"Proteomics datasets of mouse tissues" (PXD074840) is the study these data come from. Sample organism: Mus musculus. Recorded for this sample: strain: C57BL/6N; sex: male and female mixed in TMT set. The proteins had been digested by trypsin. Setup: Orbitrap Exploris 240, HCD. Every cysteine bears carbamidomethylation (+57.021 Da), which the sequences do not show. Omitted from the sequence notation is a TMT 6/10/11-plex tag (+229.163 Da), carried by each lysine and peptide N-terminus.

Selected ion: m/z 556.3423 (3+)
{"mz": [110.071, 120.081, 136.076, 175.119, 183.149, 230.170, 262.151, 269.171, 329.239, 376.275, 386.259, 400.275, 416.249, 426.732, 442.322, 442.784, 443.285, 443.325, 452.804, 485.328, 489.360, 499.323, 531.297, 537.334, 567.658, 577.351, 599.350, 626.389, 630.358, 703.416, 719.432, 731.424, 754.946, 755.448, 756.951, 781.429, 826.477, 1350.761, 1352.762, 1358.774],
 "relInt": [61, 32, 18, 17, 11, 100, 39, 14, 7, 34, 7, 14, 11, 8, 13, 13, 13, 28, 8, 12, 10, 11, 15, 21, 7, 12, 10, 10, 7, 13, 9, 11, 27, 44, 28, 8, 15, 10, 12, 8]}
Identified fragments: 120.081 (imm. F), 230.170 (whole tag), 376.275 (y1), 416.249 (b1), 626.389 (y6++), 781.429 (y4)
Top candidate: WIKFEEK
Match confidence: good
Molecular formula: C72[13C]12H130N13[15N]3O18 | Intensity explained: 26% | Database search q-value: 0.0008 | Neutral mass: 1666.005 Da